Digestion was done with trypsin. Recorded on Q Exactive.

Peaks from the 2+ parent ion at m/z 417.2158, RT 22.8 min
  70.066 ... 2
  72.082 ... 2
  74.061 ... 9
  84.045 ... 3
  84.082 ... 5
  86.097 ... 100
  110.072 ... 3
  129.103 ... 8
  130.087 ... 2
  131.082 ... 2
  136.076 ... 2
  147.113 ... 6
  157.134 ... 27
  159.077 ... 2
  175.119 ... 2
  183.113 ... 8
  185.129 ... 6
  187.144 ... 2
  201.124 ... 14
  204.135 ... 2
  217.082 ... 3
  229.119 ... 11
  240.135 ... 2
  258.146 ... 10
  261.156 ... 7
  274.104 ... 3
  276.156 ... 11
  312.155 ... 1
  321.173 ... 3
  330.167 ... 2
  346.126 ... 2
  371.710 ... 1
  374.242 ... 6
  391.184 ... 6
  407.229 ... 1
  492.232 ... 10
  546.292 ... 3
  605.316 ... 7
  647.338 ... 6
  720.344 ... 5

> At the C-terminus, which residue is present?
Lysine (K)

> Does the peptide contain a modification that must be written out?
No modifications to list.

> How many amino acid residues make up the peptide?
Number of residues: 7.

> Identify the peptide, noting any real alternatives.
LDITDEK
Confidence in the match: firm

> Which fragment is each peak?
* 86.097 = L/I immonium
* 201.124 = a2
* 276.156 = y2
* 229.119 = b2
* 258.146 = y2-18
* 492.232 = y4
* 74.061 = T immonium
* 129.103 = y1-18
* 605.316 = y5
* 391.184 = y3
* 147.113 = y1
* 720.344 = y6
* 84.082 = K-17 immonium
* 217.082 = int TD
* 84.045 = E-18 immonium
* 130.087 = y1-17
* 346.126 = int TDE
* 330.167 = int DIT
* 312.155 = int DIT-18

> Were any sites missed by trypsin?
Zero missed sites.

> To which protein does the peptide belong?
UDP-glucose 4-epimerase (FUG_LOCUS18752, A0A4E9EA64, Gibberella zeae), residues 60 to 66.

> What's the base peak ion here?
Peak at m/z 86.097, assigned L/I immonium: the immonium ion of leucine or isoleucine.